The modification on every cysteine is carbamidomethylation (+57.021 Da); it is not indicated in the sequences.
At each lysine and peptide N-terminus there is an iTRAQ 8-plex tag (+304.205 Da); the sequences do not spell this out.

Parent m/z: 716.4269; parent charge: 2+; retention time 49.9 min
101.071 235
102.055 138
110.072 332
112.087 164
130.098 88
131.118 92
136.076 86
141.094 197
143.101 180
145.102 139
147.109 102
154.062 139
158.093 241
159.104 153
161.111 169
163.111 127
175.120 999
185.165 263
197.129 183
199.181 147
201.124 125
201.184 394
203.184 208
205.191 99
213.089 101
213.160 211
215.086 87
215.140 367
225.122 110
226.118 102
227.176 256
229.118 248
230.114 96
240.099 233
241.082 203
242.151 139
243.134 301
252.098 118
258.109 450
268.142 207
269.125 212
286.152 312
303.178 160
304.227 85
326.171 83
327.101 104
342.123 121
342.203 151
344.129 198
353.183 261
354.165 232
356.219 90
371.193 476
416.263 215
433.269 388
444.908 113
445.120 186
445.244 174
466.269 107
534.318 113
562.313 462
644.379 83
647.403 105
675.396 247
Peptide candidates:
1. QELLVEIQR, probability 99%
Formula: C56[13C]7H110N17[15N]O19; Theoretical neutral mass: 1430.8400 Da; Mass error: -0.5 ppm; Bond coverage: 7 of 8; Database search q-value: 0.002; Neutral mass: 1430.839 Da; Residues the ladder does not order: V5-E6
What each peak is:
101.071 235 imm(Q)
102.055 138 imm(E)
110.072 332 ?
112.087 164 imm(R-NH3)
130.098 88 ?
131.118 92 ?
136.076 86 ?
141.094 197 ?
143.101 180 ?
145.102 139 ?
147.109 102 ?
154.062 139 ?
158.093 241 y1-NH3
159.104 153 ?
161.111 169 ?
163.111 127 ?
175.120 999 y1
185.165 263 ?
197.129 183 ?
199.181 147 ?
201.124 125 ?
201.184 394 ?
203.184 208 ?
205.191 99 ?
213.089 101 ?
213.160 211 ?
215.086 87 ?
215.140 367 ?
225.122 110 ?
226.118 102 ?
227.176 256 ?
229.118 248 ?
230.114 96 ?
240.099 233 ?
241.082 203 ?
242.151 139 ?
243.134 301 ?
252.098 118 ?
258.109 450 ?
268.142 207 ?
269.125 212 ?
286.152 312 y2-NH3
303.178 160 y2
304.227 85 ?
326.171 83 ?
327.101 104 ?
342.123 121 ?
342.203 151 int(LVE)
344.129 198 ?
353.183 261 int(EIQ-H2O)
354.165 232 ?
356.219 90 int(ELL)
371.193 476 int(EIQ)
416.263 215 y3
433.269 388 b1
444.908 113 ?
445.120 186 ?
445.244 174 ?
466.269 107 ?
534.318 113 a2
562.313 462 b2
644.379 83 y5
647.403 105 a3
675.396 247 b3

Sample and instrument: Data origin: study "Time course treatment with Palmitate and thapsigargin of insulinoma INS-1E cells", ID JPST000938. The sample material stems from Rattus rattus. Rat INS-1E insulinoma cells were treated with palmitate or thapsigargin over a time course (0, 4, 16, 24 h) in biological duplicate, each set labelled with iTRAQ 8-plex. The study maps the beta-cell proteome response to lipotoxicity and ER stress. Cleaved with trypsin. Peptides were fragmented with HCD and the spectra were recorded on LTQ Orbitrap Velos.